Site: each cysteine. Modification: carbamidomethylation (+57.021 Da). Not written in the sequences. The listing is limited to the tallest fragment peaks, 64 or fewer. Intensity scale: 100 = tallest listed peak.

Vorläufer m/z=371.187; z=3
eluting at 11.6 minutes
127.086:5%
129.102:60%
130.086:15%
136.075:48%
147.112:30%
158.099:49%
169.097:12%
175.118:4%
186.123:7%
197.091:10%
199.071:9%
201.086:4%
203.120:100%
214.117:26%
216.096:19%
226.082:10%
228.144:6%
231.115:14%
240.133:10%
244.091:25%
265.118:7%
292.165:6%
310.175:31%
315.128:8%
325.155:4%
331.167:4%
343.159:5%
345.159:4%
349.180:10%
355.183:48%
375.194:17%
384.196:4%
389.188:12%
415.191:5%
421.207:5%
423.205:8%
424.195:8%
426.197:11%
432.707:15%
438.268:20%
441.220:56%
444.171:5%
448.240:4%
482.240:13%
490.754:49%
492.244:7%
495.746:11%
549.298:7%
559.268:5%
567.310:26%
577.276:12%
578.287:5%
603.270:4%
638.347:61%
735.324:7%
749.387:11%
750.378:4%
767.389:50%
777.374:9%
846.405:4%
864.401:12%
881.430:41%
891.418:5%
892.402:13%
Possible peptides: {"MVNEAEKYK": 0.99}
Mods: none; Explained intensity: 72%; Protein: Heat shock protein hsp-1 (hsp-1, P09446); Order taken from the database: none
Annotated peaks: a2 (203.120); y5 (638.347); y1-H2O (129.102); y7²⁺ (441.220); y6 (767.389); y8²⁺ (490.754); immonium Y (136.075); y7 (881.430); y2 (310.175); y1 (147.112); y4 (567.310); VN internal (214.117); NE internal (244.091); y3 (438.268); NE-CO internal (216.096); y6-H2O²⁺ (375.194); y7-NH3²⁺ (432.707); y1-NH3 (130.086); b2 (231.115); y8-NH3²⁺ (482.240); y7-NH3 (864.401); NE-H2O internal (226.082); NEA internal (315.128); AEKY internal (492.244); y4-H2O (549.298); VN-CO internal (186.123); y2-H2O (292.165); NEAE internal (444.171); EKY internal (421.207); VNE internal (343.159); b3 (345.159); EA internal (201.086); y6²⁺ (384.196)

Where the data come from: Sample from Caenorhabditis elegans. The sample: material: embryos; treatment: heat stress (26 °C); extract: GFP-Trap immunoprecipitation. Proteins were cut into peptides with trypsin. Instrument used: Orbitrap Exploris 480. Fragmentation used: HCD.